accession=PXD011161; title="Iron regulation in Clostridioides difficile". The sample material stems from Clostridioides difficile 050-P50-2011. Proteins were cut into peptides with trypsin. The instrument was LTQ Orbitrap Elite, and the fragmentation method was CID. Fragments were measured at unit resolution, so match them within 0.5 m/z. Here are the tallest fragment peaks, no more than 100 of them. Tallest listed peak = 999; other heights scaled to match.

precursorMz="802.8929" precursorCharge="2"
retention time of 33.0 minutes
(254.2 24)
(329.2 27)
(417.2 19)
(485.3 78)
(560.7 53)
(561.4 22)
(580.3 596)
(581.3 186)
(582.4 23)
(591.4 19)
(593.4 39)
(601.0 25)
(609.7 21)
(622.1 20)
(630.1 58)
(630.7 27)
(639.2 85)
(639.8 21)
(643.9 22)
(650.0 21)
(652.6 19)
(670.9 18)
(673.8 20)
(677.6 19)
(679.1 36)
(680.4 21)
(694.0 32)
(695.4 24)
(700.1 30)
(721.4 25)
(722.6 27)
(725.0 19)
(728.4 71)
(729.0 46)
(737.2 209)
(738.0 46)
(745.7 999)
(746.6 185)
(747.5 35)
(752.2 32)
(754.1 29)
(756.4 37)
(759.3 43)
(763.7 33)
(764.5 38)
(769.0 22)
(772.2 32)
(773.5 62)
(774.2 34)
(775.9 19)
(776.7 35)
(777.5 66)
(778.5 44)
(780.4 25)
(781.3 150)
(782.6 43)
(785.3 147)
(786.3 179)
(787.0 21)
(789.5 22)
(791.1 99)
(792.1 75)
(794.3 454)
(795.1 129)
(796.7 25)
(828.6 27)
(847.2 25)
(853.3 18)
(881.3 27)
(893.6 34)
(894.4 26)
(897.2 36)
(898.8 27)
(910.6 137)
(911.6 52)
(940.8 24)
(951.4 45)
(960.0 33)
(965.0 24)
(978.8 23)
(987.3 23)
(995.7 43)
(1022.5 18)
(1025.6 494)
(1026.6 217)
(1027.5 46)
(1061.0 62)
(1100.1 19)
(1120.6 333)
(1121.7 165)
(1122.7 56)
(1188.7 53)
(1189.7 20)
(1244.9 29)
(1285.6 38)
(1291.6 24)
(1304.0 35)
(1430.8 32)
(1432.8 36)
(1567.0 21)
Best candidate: DNVRPLNTDYNQR, almost certain, 99%
Modified residues: none
Formula: C66H105N23O24
Precursor mass error: +0.6 ppm
Measured neutral mass: 1603.771 Da
Residues the ladder does not order: N2-V3, L6-T8, N11-Q12
Explained peaks:
b3+	329.2
b4+	485.3
y4+	580.3
y4+ iso1	581.3
b5+	582.4
y10++	639.2
y12++	745.7
parent-H2O++	794.3
b8-NH3+	893.6
b8+	910.6
b8+ iso1	911.6
b9+	1025.6
b9+ iso1	1026.6
y9+	1120.6
y9+ iso1	1121.7
b10+	1188.7
b10+ iso1	1189.7
b11-NH3+	1285.6
b12+	1430.8